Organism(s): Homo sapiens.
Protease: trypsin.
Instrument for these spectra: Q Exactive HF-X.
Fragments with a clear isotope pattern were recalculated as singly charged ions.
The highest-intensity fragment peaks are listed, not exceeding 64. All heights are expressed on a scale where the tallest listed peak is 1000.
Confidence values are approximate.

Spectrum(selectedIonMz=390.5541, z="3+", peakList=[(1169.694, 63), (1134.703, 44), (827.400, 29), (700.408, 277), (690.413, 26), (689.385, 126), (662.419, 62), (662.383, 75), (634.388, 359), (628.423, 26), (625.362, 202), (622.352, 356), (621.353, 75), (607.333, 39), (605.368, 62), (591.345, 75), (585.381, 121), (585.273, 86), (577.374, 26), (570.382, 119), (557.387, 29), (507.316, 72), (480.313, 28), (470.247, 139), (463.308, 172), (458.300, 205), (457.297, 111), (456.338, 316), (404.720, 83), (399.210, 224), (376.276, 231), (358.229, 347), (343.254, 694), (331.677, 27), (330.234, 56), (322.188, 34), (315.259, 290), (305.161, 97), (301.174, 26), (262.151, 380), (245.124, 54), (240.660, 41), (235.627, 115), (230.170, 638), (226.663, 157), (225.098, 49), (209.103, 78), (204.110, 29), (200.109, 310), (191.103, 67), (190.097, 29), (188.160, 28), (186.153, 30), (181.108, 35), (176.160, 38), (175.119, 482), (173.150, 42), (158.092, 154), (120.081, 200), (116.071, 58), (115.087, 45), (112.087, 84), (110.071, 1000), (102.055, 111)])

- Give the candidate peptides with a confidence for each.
  * [TMT6plex]-ILEDAHSR, almost certain, 99%

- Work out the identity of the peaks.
  imm E 102.055
imm H 110.071
imm R-NH3 112.087
y1-NH3 158.092
y1 175.119
internal AH-CO 181.108
y3-H2O²⁺ 191.103
y3²⁺ 200.109
internal AH 209.103
internal HS 225.098
tag ion 230.170
y4²⁺ 235.627
y2-NH3 245.124
y2 262.151
a1 315.259
b1 343.254
y3 399.210
b2 456.338
y4 470.247
a3 557.387
y5 585.273
b3 585.381
b4 700.408
y7 827.400